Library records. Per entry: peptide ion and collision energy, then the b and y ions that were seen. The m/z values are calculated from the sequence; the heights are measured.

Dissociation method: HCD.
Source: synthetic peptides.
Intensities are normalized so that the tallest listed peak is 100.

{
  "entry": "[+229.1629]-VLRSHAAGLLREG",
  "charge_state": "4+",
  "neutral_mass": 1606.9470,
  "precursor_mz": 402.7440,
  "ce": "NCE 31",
  "peak_mz": [237.637, 274.843, 294.179, 298.522, 299.716, 322.201, 329.239, 341.208, 343.232, 361.183, 411.761, 474.267, 482.798, 511.309, 567.851, 587.351, 644.373, 715.410],
  "int": [1.0, 16.0, 2.0, 8.0, 3.0, 3.0, 3.0, 5.0, 4.0, 15.0, 100.0, 50.0, 13.0, 50.0, 6.0, 9.0, 46.0, 10.0],
  "ion": ["y4 2+", "b5 3+", "y5 2+", "b6 3+", "b3 2+", "b7 3+", "b1", "b8 3+", "b4 2+", "y3", "b5 2+", "y4", "b7 2+", "b8 2+", "b9 2+", "y5", "y6", "y7"]
}

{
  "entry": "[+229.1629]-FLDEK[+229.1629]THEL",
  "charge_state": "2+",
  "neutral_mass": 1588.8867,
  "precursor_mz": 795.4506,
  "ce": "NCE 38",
  "peak_mz": [377.239, 398.203, 490.323, 546.329, 596.853, 605.350, 665.382, 729.903, 734.392, 856.509, 985.552, 1100.578, 1213.663],
  "int": [55.6, 18.5, 22.2, 14.8, 22.2, 100.0, 48.1, 62.9, 25.9, 22.2, 25.9, 11.1, 14.8],
  "ion": ["b1", "y3", "b2", "b5 2+", "b6 2+", "b3", "b7 2+", "b8 2+", "b4", "y5", "y6", "y7", "y8"]
}

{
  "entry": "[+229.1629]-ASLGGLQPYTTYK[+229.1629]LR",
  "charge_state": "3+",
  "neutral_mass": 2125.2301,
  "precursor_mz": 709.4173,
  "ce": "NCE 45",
  "peak_mz": [175.119, 288.203, 301.207, 388.239, 501.323, 505.813, 558.345, 615.366, 635.871, 728.450, 808.524, 856.509, 909.572, 1010.620, 1116.625, 1173.683, 1270.736, 1398.794, 1568.900],
  "int": [26.0, 4.0, 21.0, 29.0, 16.0, 1.0, 30.0, 100.0, 4.0, 22.0, 4.0, 14.0, 5.0, 7.0, 3.0, 5.0, 21.0, 2.0, 1.0],
  "ion": ["y1", "y2", "b1", "b2", "b3", "y6 2+", "b4", "b5", "y8 2+", "b6", "y4", "b7", "y5", "y6", "b9", "y7", "y8", "y9", "y11"]
}

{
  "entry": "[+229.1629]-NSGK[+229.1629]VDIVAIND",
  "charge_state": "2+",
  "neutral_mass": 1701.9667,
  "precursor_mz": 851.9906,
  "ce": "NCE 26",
  "peak_mz": [248.088, 344.213, 361.172, 431.245, 432.209, 530.314, 531.277, 586.856, 636.390, 644.361, 671.908, 728.450, 785.472, 845.525, 944.593, 1059.620, 1172.704, 1271.772, 1272.736, 1342.809, 1359.768, 1455.894],
  "int": [5.0, 1.0, 3.0, 1.0, 1.0, 37.0, 1.0, 15.0, 48.0, 2.0, 82.0, 100.0, 50.0, 1.0, 3.0, 8.0, 5.0, 7.0, 4.0, 6.0, 2.0, 4.0],
  "ion": ["y2", "b1", "y3", "b2", "y4", "b6 2+", "y5", "b7 2+", "b8 2+", "y6", "b9 2+", "b10 2+", "b11 2+", "b4", "b5", "b6", "b7", "b8", "y10", "b9", "y11", "b10"]
}

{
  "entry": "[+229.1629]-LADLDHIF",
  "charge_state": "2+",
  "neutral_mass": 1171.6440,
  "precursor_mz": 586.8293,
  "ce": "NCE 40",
  "peak_mz": [166.086, 279.170, 343.254, 414.291, 416.229, 447.748, 529.318, 642.402, 757.429, 894.488],
  "int": [1.0, 2.0, 9.0, 6.0, 1.0, 20.0, 35.0, 9.0, 100.0, 3.0],
  "ion": ["y1", "y2", "b1", "b2", "y3", "b6 2+", "b3", "b4", "b5", "b6"]
}

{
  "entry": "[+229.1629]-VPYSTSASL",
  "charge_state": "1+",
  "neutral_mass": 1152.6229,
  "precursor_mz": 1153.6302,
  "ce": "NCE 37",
  "peak_mz": [219.134, 290.171, 329.239, 426.291, 589.355, 676.387, 777.434, 825.399, 864.466, 935.504, 1022.536],
  "int": [6.0, 2.0, 100.0, 10.0, 13.0, 12.0, 6.0, 5.0, 7.0, 4.0, 1.0],
  "ion": ["y2", "y3", "b1", "b2", "b3", "b4", "b5", "y8", "b6", "b7", "b8"]
}

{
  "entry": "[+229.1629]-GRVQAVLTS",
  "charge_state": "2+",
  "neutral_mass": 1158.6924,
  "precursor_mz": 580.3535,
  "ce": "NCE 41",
  "peak_mz": [106.050, 207.098, 335.714, 371.232, 420.766, 443.293, 477.308, 527.832, 542.361, 670.420, 741.457, 840.525, 953.609],
  "int": [6.4, 33.0, 30.9, 74.5, 100.0, 7.4, 48.9, 12.8, 21.3, 13.8, 64.9, 71.3, 16.0],
  "ion": ["y1", "y2", "b4 2+", "b5 2+", "b6 2+", "b2", "b7 2+", "b8 2+", "b3", "b4", "b5", "b6", "b7"]
}

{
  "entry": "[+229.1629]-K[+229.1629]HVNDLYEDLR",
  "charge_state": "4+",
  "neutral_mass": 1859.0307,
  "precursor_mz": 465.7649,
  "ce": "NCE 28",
  "peak_mz": [175.119, 288.203, 313.204, 348.172, 351.547, 362.747, 389.241, 403.230, 412.281, 469.303, 526.816, 532.273, 583.358, 664.890, 695.336, 808.420, 923.447],
  "int": [4.0, 32.0, 9.0, 8.0, 88.0, 12.0, 5.0, 12.0, 7.0, 5.0, 100.0, 26.0, 42.0, 5.0, 27.0, 2.0, 1.0],
  "ion": ["y1", "y2", "b4 3+", "y5 2+", "b5 3+", "b2 2+", "b6 3+", "y3", "b3 2+", "b4 2+", "b5 2+", "y4", "b6 2+", "b7 2+", "y5", "y6", "y7"]
}

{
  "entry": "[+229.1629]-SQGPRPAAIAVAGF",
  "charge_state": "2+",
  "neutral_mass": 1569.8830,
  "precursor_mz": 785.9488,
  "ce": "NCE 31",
  "peak_mz": [166.086, 223.108, 294.145, 317.202, 393.213, 445.261, 464.250, 497.785, 502.282, 554.327, 589.846, 639.380, 674.899, 703.409, 755.436, 852.489, 994.563, 1107.647, 1126.637, 1178.684, 1254.695, 1277.753, 1348.790],
  "int": [10.0, 10.0, 7.0, 3.0, 2.0, 6.0, 1.0, 3.0, 3.0, 11.0, 58.0, 95.0, 100.0, 50.0, 5.0, 3.0, 2.0, 4.0, 3.0, 6.0, 2.0, 6.0, 2.0],
  "ion": ["y1", "y2", "y3", "b1", "y4", "b2", "y5", "b8 2+", "b3", "b9 2+", "b10 2+", "b11 2+", "b12 2+", "b13 2+", "b5", "b6", "b8", "b9", "y12", "b10", "y13", "b11", "b12"]
}

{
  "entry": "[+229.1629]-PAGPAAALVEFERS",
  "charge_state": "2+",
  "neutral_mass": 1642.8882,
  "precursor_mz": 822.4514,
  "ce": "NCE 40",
  "peak_mz": [262.151, 327.223, 391.194, 398.260, 455.282, 538.262, 552.334, 623.371, 667.305, 694.409, 765.446, 769.930, 878.530, 950.494, 977.598, 1021.531, 1092.568, 1106.641, 1189.621, 1246.643, 1317.680, 1382.752],
  "int": [57.0, 6.0, 10.0, 82.0, 63.0, 57.0, 9.0, 39.0, 10.0, 55.0, 100.0, 5.0, 53.0, 11.0, 18.0, 11.0, 5.0, 13.0, 24.0, 27.0, 14.0, 5.0],
  "ion": ["y2", "b1", "y3", "b2", "b3", "y4", "b4", "b5", "y5", "b6", "b7", "b13 2+", "b8", "y8", "b9", "y9", "y10", "b10", "y11", "y12", "y13", "b12"]
}

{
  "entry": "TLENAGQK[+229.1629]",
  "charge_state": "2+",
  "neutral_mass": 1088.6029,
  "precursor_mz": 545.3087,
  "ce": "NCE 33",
  "peak_mz": [215.139, 316.700, 344.182, 373.722, 376.276, 438.243, 458.225, 494.785, 504.334, 529.262, 561.356, 586.283, 632.393, 746.436, 875.478],
  "int": [36.0, 3.0, 12.0, 3.0, 45.0, 4.0, 4.0, 2.0, 20.0, 11.0, 100.0, 2.0, 35.0, 40.0, 25.0],
  "ion": ["b2", "y4 2+", "b3", "y5 2+", "y1", "y6 2+", "b4", "y7 2+", "y2", "b5", "y3", "b6", "y4", "y5", "y6"]
}

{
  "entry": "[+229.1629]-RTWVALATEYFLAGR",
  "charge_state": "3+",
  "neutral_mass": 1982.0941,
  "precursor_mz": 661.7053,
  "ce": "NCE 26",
  "peak_mz": [175.119, 232.140, 303.178, 386.737, 416.262, 422.256, 478.798, 514.316, 563.330, 564.840, 629.361, 710.893, 726.393, 784.427, 840.969, 843.504, 855.436, 1027.521],
  "int": [16.0, 9.0, 14.0, 21.0, 19.0, 28.0, 54.0, 100.0, 43.0, 46.0, 93.0, 52.0, 59.0, 39.0, 28.0, 10.0, 25.0, 25.0],
  "ion": ["y1", "y2", "y3", "b4 2+", "y4", "b5 2+", "b6 2+", "b7 2+", "y5", "b8 2+", "b9 2+", "b10 2+", "y6", "b11 2+", "b12 2+", "b5", "y7", "y9"]
}